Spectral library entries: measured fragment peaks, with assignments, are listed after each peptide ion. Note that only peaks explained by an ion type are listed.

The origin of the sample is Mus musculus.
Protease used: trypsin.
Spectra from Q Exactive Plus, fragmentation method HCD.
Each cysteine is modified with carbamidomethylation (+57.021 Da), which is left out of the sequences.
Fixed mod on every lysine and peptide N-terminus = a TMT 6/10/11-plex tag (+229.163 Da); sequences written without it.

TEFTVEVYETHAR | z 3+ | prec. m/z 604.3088
102.055 298 imm(E)
110.071 314 imm(H)
120.081 534 imm(F)
136.075 999 imm(Y)
158.092 79 y1-NH3
173.128 87 int. TV-CO
175.119 378 y1
183.113 71 int. TV-H2O
201.123 160 int. TV
209.103 87 int. HA
229.118 130 int. VE
230.170 610 cleaved tag
239.114 95 int. TH
246.156 126 y2
265.118 55 int. YE-CO
293.113 52 int. YE
331.217 154 b1
366.189 67 y3-NH3
383.212 93 y3
388.686 72 y6²⁺
432.266 66 a2
460.259 392 b2
467.237 55 y4-NH3
484.262 354 y4
579.332 107 a3
595.295 59 y5-H2O
607.327 404 b3
613.304 333 y5
680.382 108 a4
690.364 429 b4-H2O
708.374 633 b4
776.367 455 y6
779.449 54 a5
789.435 62 b5-H2O
807.443 292 b5
875.438 212 y7
908.494 83 a6
936.485 370 b6
1004.476 194 y8
1035.557 75 b7
ID confidence: 0.99

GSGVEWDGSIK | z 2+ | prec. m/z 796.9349
230.170 999 cleaved tag
287.190 91 b1
346.229 59 a2
374.223 70 b2
376.275 547 y1
431.246 131 b3
489.358 97 y2
502.317 151 a4
530.312 136 b4
631.359 74 a5
633.412 458 y4
659.354 225 b5
748.439 66 y5
787.927 58 p-H2O²⁺
788.430 78 p-H2O²⁺+i
934.517 70 y6
960.460 306 b7
1104.511 84 b9
ID confidence: 0.99

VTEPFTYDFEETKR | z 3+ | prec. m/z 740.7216
102.055 83 imm(E)
120.081 259 imm(F)
136.075 298 imm(Y)
158.092 47 y1-NH3
175.118 271 y1
203.102 53 int. TE-CO
213.087 35 int. TE-H2O
217.133 103 int. PF-CO
230.169 999 cleaved tag
231.097 61 int. TE
245.128 64 int. PF
249.123 46 int. FT
301.243 226 a1
317.215 79 y3²⁺
328.165 53 int. PFT-H2O
329.238 245 b1
346.175 52 int. PFT
381.736 105 y4²⁺
430.285 135 b2
519.791 449 y6²⁺
531.332 94 a3
559.327 410 b3
616.397 43 y3-NH3
624.264 35 int. PFTYD
656.378 49 b4
745.436 42 y4-NH3
775.455 35 a5
803.448 92 b5
831.417 196 y11²⁺
886.482 41 b6-H2O
904.495 50 b6
946.459 57 y13²⁺
946.965 89 y13²⁺+i
1038.576 70 y6
1153.603 38 y7
1182.586 84 b8
1183.589 86 b8+i
1661.832 39 y11
1662.833 53 y11+i
ID confidence: 0.99